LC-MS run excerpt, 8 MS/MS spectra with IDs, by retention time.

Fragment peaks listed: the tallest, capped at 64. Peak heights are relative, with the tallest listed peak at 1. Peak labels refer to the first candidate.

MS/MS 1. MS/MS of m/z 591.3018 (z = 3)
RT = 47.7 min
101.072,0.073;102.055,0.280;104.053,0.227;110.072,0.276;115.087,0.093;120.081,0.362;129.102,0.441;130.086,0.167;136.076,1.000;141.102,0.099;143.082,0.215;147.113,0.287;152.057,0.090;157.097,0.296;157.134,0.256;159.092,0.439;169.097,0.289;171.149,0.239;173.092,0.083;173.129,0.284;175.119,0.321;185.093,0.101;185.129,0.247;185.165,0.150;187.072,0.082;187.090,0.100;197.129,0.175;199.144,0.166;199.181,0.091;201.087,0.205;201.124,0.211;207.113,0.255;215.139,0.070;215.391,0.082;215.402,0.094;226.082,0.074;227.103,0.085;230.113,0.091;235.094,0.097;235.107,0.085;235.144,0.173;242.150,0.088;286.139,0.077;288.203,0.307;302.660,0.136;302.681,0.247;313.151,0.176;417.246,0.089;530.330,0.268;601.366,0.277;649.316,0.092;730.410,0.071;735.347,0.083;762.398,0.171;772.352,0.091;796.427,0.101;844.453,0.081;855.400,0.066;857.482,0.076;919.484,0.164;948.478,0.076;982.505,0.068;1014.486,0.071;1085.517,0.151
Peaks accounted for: 175.119 -> y1 | 288.203 -> y2 | 102.055 -> immonium E | 601.366 -> y5 | 530.330 -> y4 | 143.082 -> b2 | 115.087 -> a2 | 417.246 -> y3 | 242.150 -> b3 | 844.453 -> y7 | 730.410 -> y6
Leading candidate: AAVPSGASTGENEAIELR
Match probability: 99%
Theoretical neutral mass: 1770.8748 Da; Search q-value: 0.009; Order not shown by the fragments: P4-E11

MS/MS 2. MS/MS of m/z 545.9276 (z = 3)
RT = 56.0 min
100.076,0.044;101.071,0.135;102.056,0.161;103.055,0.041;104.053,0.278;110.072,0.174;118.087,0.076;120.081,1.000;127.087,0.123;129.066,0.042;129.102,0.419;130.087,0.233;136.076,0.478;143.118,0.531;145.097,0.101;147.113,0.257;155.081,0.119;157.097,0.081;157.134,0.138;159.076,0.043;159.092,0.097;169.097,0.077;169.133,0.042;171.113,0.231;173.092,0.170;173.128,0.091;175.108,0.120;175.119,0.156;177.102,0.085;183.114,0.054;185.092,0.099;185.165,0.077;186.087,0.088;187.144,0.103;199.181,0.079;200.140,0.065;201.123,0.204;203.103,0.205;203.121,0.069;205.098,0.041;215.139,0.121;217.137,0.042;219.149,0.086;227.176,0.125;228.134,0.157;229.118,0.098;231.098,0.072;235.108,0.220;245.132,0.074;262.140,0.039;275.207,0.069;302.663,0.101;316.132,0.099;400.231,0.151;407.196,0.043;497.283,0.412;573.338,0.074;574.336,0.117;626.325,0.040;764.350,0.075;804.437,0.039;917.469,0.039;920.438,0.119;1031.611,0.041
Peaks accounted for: 120.081 -> immonium F | 497.283 -> y5 | 104.053 -> immonium M | 203.103 -> b2 | 102.056 -> immonium E | 175.119 -> y1 | 400.231 -> y4 | 101.071 -> immonium Q | 175.108 -> a2 | 185.092 -> b2-H2O | 316.132 -> b3-H2O | 626.325 -> y6
Leading candidate: TTMVFGQMNEPPGAR
Match probability: 90%
Theoretical neutral mass: 1634.7545 Da; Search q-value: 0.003; Order not shown by the fragments: M3-N9, P12-A14

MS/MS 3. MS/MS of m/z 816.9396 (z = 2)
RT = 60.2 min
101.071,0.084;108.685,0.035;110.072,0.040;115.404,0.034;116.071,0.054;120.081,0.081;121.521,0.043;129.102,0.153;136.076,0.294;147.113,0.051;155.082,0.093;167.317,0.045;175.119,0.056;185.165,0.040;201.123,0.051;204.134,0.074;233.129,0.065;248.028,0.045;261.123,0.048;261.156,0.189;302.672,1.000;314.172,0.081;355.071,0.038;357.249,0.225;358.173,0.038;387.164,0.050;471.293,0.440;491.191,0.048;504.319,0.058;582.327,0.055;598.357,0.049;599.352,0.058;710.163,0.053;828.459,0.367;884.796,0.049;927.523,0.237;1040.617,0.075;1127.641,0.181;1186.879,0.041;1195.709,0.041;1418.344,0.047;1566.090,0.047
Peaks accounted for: 471.293 -> y5 | 828.459 -> y8 | 136.076 -> immonium Y | 927.523 -> y9 | 261.156 -> y3 | 1127.641 -> y11 | 129.102 -> y1-H2O | 155.082 -> int(GP) | 101.071 -> immonium Q | 1040.617 -> y10 | 204.134 -> y2 | 233.129 -> int(PY-CO) | 599.352 -> y6 | 582.327 -> y6-NH3 | 201.123 -> int(SL) | 147.113 -> y1 | 261.123 -> int(PY) | 358.173 -> int(TQQ)
Leading candidate: STGPYSLVTQQPLGGK
Match probability: 99%
Theoretical neutral mass: 1631.8519 Da; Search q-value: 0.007; Order not shown by the fragments: S1-Y5, T9-Q10, P12-L13

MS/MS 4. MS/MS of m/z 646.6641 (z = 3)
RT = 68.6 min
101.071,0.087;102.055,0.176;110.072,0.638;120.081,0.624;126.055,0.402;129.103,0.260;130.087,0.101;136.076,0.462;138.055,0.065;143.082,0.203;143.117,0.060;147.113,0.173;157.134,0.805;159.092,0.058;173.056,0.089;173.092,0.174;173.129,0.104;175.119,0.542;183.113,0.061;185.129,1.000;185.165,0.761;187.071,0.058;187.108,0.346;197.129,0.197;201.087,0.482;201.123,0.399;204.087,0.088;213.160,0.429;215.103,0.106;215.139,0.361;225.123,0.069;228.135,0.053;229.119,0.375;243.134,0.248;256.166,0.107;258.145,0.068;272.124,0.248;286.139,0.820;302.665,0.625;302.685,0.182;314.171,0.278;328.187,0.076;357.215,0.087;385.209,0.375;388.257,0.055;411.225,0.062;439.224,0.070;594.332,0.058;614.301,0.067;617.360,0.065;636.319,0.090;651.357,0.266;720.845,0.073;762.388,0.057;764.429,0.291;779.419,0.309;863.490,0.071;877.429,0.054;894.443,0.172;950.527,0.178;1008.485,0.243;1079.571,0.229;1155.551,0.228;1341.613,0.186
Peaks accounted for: 185.129 -> b2 | 286.139 -> int(VDA) | 157.134 -> a2 | 120.081 -> immonium F | 175.119 -> y1 | 136.076 -> immonium Y | 385.209 -> b4 | 779.419 -> y7 | 314.171 -> int(AEI) | 651.357 -> y6 | 272.124 -> int(AAE) | 1008.485 -> y9 | 1155.551 -> y10 | 1341.613 -> y12 | 102.055 -> immonium E | 894.443 -> y8 | 256.166 -> b3 | 357.215 -> a4 | 101.071 -> immonium Q | 328.187 -> int(IVD) | 720.845 -> y13++ | 594.332 -> y5 | 762.388 -> y7-NH3 | 877.429 -> y16++
Leading candidate: LAAEIVDAFNDQGGAYKR
Match probability: 99%
Theoretical neutral mass: 1936.9643 Da; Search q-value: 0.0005; Order not shown by the fragments: L1-A2, D7-A8, G14-K17
Another precursor seems to contribute: VLESVFTQIQK (2+, m/z 646.37): 147.113 -> y1 | 213.160 -> b2 | 388.257 -> y3 | 617.360 -> y5 | 764.429 -> y6 | 950.527 -> y8 | 1079.571 -> y9

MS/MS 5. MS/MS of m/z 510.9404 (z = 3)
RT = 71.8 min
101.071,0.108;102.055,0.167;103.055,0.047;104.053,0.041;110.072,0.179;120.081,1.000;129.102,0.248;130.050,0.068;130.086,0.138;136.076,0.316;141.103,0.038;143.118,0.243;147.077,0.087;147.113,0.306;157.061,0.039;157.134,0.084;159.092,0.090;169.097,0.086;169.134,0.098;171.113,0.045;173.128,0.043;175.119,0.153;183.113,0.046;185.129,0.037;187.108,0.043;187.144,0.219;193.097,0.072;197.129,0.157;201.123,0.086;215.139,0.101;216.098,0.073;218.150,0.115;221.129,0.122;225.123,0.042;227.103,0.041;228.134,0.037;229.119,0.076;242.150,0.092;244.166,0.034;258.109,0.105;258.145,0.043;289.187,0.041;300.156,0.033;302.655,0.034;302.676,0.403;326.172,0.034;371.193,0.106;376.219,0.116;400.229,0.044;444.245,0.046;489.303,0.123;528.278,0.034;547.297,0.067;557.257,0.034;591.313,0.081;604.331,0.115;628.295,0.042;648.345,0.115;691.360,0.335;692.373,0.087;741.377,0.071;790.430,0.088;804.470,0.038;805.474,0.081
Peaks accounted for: 691.360 -> y7 | 147.113 -> y1 | 129.102 -> y1-H2O | 102.055 -> immonium E | 130.086 -> y1-NH3 | 489.303 -> y5 | 376.219 -> y4 | 604.331 -> y6 | 218.150 -> y2 | 101.071 -> immonium Q | 371.193 -> b3 | 258.109 -> int(DAA) | 242.150 -> b2 | 790.430 -> y8 | 201.123 -> y2-NH3 | 741.377 -> b7 | 258.145 -> int(AVS) | 225.123 -> b2-NH3 | 289.187 -> y3 | 300.156 -> int(LDA)
Leading candidate: IQELDAAVSDLSAAK
Match probability: 99%
Theoretical neutral mass: 1529.7937 Da; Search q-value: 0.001; Order not shown by the fragments: I1-Q2, L4-A7

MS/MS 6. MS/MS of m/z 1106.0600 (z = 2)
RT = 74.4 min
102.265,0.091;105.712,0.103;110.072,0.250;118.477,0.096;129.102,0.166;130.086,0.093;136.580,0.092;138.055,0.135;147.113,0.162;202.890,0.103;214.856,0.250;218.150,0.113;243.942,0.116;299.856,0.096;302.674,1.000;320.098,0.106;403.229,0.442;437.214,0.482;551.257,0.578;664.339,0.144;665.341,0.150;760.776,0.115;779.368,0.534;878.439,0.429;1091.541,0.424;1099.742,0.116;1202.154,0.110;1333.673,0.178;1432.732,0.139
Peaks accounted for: 551.257 -> b5 | 779.368 -> b7 | 437.214 -> b4 | 403.229 -> y4 | 878.439 -> b8 | 1091.541 -> y10 | 110.072 -> immonium H | 1333.673 -> y12 | 129.102 -> y1-H2O | 147.113 -> y1 | 664.339 -> b6 | 1432.732 -> y13 | 218.150 -> y2 | 130.086 -> y1-NH3
Leading candidate: LGEHNIDVLEGNEQFINAAK
Match probability: 90%
Theoretical neutral mass: 2210.0968 Da; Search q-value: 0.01; Order not shown by the fragments: L1-H4, L9-E10, G11-I16, N17-A18

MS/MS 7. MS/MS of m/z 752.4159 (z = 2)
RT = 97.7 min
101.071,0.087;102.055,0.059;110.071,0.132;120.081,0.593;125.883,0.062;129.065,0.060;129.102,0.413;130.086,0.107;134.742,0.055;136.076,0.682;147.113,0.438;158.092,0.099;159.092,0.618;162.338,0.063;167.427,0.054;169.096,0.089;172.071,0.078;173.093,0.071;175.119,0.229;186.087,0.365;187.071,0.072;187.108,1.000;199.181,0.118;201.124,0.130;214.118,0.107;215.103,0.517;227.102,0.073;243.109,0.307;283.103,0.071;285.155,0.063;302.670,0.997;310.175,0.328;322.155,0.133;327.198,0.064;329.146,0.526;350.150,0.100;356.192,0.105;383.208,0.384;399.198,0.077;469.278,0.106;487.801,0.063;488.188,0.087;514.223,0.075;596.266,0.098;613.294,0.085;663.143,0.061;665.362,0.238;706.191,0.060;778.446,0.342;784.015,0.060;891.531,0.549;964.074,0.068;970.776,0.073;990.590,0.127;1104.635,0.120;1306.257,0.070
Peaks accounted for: 187.108 -> a2 | 136.076 -> immonium Y | 891.531 -> y7 | 329.146 -> b3 | 215.103 -> b2 | 147.113 -> y1 | 129.102 -> y1-H2O | 186.087 -> int(NA) | 778.446 -> y6 | 310.175 -> y2 | 243.109 -> int(NQ) | 665.362 -> y5 | 990.590 -> y8 | 1104.635 -> y9 | 214.118 -> int(VN) | 130.086 -> y1-NH3 | 469.278 -> int(ILNQ) | 356.192 -> int(LNQ) | 158.092 -> int(NA-CO) | 596.266 -> b6-NH3 | 101.071 -> immonium Q | 613.294 -> b6 | 399.198 -> int(VNAN) | 514.223 -> b5 | 285.155 -> int(VNA)
Leading candidate: DVNANVILNQLYK
Match probability: 99%
Theoretical neutral mass: 1502.8093 Da; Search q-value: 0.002; Order not shown by the fragments: D1-V2, N9-L11

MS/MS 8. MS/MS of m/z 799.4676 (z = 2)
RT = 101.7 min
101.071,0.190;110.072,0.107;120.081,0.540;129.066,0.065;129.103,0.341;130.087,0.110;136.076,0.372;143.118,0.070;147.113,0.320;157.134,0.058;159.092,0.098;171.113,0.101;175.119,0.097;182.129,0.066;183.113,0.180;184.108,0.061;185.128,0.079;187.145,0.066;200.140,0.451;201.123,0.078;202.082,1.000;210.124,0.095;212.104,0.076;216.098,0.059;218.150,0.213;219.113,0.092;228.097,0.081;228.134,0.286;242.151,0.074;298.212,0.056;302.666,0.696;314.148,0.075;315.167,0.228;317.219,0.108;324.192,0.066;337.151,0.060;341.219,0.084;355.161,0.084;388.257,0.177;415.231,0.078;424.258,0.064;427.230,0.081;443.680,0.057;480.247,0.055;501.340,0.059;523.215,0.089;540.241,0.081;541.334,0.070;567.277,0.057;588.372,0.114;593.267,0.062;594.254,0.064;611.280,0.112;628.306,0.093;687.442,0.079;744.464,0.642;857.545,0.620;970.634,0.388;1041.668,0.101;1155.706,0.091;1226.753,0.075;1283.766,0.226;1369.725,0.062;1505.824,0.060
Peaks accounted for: 202.082 -> b2 | 744.464 -> y8 | 857.545 -> y9 | 200.140 -> y2-H2O | 970.634 -> y10 | 129.103 -> y1-H2O | 147.113 -> y1 | 228.134 -> int(NL) | 315.167 -> b3 | 1283.766 -> y14 | 218.150 -> y2 | 101.071 -> int(GA-CO) | 388.257 -> y4 | 588.372 -> y6 | 611.280 -> b7-NH3 | 130.087 -> y1-NH3 | 317.219 -> y3 | 1041.668 -> y11 | 171.113 -> int(LG) | 628.306 -> b7 | 1155.706 -> y12 | 355.161 -> b4-NH3 | 540.241 -> b6-NH3 | 185.128 -> int(AI) | 687.442 -> y7 | 201.123 -> y2-NH3 | 1226.753 -> y13 | 314.148 -> int(GANA) | 242.151 -> int(LGA) | 143.118 -> int(LG-CO) | 129.066 -> int(GA) | 501.340 -> y5 | 157.134 -> int(AI-CO) | 298.212 -> int(AIL)
Leading candidate: SNLGANAILGVSLAVAK
Match probability: 99%
Theoretical neutral mass: 1596.9199 Da; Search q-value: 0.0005; Order not shown by the fragments: S1-N2

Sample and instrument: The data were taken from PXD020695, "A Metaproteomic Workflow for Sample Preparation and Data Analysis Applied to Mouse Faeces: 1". Peptides were produced with trypsin as the protease. Instrument: Q Exactive HF (fragmentation by HCD).